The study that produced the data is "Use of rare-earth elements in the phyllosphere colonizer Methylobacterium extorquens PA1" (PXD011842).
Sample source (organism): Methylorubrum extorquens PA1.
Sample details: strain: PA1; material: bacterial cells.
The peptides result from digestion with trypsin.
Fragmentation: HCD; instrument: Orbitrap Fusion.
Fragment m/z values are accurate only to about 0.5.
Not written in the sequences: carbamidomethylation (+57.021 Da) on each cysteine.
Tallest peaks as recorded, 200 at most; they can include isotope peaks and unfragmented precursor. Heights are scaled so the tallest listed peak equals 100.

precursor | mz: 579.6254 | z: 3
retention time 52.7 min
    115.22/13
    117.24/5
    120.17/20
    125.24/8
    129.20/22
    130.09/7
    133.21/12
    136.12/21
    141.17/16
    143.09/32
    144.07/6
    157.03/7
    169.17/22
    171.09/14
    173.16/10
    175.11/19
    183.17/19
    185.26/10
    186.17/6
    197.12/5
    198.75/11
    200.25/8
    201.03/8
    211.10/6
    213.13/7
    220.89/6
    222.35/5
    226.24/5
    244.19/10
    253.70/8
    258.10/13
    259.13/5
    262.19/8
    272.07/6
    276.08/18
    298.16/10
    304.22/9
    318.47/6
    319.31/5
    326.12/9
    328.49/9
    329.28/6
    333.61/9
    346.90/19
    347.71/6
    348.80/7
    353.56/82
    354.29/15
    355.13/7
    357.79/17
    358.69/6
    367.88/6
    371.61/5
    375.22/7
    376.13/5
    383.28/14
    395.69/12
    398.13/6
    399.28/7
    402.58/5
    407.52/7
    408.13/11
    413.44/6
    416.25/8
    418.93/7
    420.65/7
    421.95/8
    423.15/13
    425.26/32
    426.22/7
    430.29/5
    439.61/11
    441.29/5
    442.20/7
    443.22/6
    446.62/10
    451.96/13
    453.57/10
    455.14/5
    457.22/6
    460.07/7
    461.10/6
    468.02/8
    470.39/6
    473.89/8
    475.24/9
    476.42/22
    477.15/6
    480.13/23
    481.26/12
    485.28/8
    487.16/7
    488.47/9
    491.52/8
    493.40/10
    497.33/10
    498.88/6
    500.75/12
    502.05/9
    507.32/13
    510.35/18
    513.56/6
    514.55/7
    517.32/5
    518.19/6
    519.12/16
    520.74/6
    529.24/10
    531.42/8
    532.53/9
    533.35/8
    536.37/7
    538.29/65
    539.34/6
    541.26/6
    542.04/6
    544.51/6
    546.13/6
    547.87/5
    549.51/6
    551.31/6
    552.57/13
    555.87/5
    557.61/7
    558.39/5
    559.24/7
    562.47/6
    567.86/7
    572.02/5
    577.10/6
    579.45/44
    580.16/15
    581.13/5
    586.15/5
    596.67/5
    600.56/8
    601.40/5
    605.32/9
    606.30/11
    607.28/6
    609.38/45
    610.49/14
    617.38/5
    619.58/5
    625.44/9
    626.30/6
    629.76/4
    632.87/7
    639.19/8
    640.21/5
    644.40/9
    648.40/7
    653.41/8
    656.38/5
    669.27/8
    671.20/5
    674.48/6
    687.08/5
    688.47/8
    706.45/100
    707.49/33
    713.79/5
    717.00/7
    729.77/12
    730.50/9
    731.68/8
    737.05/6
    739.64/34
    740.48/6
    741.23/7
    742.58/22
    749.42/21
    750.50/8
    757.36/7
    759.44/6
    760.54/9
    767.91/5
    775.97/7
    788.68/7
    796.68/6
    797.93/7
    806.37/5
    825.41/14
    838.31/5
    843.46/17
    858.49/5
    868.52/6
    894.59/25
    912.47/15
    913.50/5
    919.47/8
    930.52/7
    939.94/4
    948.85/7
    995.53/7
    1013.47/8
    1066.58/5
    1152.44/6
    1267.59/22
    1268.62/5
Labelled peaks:
  706.45 y6
  353.56 y6++
  538.29 y4
  609.38 y5
  707.49 y6 isotope
  425.26 y3
  894.59 y8
  480.13 b4
  742.58 b6
  136.12 immonium Y
  175.11 y1
  843.46 b7
  610.49 y5 isotope
  244.19 y2-H2O
  600.56 b11++
  688.47 y6-H2O
  262.19 y2
  995.53 y9
  930.52 b8
  426.22 y3 isotope
  539.34 y4 isotope
ID: DLNHVYTSTPALYSR
Reliability: 99%
Could also be: none in contention
Modified residues: none | Formula: C77H117N21O25 | Monoisotopic mass: 1735.8529 Da | Mass error: +0.8 ppm | Share of listed intensity explained: 26% | Bond coverage: 10 of 14 | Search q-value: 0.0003 | Species: Methylorubrum extorquens